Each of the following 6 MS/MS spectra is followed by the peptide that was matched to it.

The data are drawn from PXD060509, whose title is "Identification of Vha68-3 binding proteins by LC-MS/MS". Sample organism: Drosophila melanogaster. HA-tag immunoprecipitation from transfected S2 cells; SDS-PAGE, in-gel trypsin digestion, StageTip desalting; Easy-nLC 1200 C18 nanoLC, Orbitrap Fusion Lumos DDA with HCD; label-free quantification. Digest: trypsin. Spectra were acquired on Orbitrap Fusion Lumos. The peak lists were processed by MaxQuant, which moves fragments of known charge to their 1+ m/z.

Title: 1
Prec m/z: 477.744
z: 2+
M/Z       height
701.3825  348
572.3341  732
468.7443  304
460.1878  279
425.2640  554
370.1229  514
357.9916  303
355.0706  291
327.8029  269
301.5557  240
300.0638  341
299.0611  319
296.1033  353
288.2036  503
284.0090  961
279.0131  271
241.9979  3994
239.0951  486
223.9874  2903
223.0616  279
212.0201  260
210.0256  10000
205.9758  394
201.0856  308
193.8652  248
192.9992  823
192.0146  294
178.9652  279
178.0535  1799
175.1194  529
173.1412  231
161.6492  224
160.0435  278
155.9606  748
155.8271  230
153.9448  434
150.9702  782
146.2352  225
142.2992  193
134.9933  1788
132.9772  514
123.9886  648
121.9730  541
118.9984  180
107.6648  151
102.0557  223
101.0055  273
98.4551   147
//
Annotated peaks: {"E immonium": 102.0557, "y1": 175.1194, "y2": 288.2036, "y3": 425.2640, "parent-H2O²⁺": 468.7443, "y4": 572.3341, "y5": 701.3825}
Shortlist:
1. [-17.0265]-QAAEFHLR (90%)
Backbone bonds with an ion: 5 of 7; Taxon: Drosophila melanogaster

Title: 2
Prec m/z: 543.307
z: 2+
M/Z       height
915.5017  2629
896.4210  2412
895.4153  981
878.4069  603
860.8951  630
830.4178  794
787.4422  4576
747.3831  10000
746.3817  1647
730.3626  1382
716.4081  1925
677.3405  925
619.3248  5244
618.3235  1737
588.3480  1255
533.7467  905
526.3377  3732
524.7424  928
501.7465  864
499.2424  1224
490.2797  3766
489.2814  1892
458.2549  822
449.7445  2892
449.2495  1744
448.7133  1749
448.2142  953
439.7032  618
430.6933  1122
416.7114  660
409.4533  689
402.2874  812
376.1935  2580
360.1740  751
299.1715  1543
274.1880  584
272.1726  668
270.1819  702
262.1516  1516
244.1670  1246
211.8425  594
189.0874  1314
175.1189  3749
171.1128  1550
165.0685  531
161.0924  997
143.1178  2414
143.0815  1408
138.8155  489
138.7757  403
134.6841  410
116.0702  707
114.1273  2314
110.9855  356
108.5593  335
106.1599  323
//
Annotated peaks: {"a2": 143.1178, "b2": 171.1128, "y1": 175.1189, "y2": 274.1880, "b3": 299.1715, "y3": 402.2874, "y8-H2O²⁺": 449.2495, "y8-NH3²⁺": 449.7445, "y8²⁺": 458.2549, "y5": 588.3480, "y6": 716.4081, "y7": 787.4422, "y8": 915.5017}
Shortlist:
1. AVQAQADKVR (99%)
Backbone bonds with an ion: 7 of 9; Taxon: Drosophila melanogaster

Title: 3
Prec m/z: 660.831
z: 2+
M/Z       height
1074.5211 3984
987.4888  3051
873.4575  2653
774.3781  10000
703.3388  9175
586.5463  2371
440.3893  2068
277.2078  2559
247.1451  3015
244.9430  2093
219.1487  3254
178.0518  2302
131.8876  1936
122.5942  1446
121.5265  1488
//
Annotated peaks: {"a2": 219.1487, "b2": 247.1451, "y6": 703.3388, "y7": 774.3781, "y9": 987.4888, "y10": 1074.5211}
Shortlist:
1. VFSNVAPQSTDR (90%)
Backbone bonds with an ion: 4 of 11

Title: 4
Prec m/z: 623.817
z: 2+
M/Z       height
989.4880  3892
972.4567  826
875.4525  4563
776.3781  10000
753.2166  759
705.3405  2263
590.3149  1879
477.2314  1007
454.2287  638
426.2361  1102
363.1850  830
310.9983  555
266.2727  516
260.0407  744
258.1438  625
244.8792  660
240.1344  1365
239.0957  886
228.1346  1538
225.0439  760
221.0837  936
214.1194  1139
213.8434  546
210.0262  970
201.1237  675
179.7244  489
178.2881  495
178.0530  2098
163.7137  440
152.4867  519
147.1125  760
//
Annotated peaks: {"y1": 147.1125, "SI internal": 201.1237, "NV internal": 214.1194, "IN internal": 228.1346, "b3-H2O": 240.1344, "b3": 258.1438, "y3": 363.1850, "b5-NH3": 454.2287, "y4": 477.2314, "y5": 590.3149, "y6": 705.3405, "y7": 776.3781, "y8": 875.4525, "y9-NH3": 972.4567, "y9": 989.4880}
Shortlist:
1. GSINVADLNSEK (99%)
Backbone bonds with an ion: 8 of 11

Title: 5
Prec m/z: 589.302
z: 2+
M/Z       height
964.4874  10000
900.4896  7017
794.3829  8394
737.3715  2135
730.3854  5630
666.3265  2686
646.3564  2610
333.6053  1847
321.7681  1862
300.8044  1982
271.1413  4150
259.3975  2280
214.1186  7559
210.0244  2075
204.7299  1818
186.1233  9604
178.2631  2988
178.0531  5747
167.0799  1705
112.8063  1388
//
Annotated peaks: {"a2": 186.1233, "b2": 214.1186, "b3": 271.1413, "y6": 666.3265, "y8-CH4SO": 730.3854, "y7": 737.3715, "y8": 794.3829, "y10-CH4SO": 900.4896, "y10": 964.4874}
Shortlist:
1. NVGLGASSM[+15.9949]VAR (90%)
Backbone bonds with an ion: 5 of 11; Taxon: Drosophila melanogaster

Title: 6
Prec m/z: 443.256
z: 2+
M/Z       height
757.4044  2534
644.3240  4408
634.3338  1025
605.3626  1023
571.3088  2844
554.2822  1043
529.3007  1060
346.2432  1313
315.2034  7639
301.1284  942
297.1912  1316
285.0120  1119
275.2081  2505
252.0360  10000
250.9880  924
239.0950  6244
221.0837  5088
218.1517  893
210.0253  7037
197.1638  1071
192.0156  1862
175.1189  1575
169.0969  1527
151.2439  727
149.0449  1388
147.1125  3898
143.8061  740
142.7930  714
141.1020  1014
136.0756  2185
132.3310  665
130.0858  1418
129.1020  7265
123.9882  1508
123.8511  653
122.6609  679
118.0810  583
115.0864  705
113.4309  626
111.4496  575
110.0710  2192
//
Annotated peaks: {"y1-H2O": 129.1020, "y1-NH3": 130.0858, "y1": 147.1125, "y2": 218.1517, "y3-H2O": 297.1912, "y3": 315.2034, "y5": 529.3007, "b5-NH3": 554.2822, "b5": 571.3088, "y6": 644.3240, "y7": 757.4044}
Shortlist:
1. KLDVDPAK (99%)
Backbone bonds with an ion: 6 of 7; Taxon: Drosophila melanogaster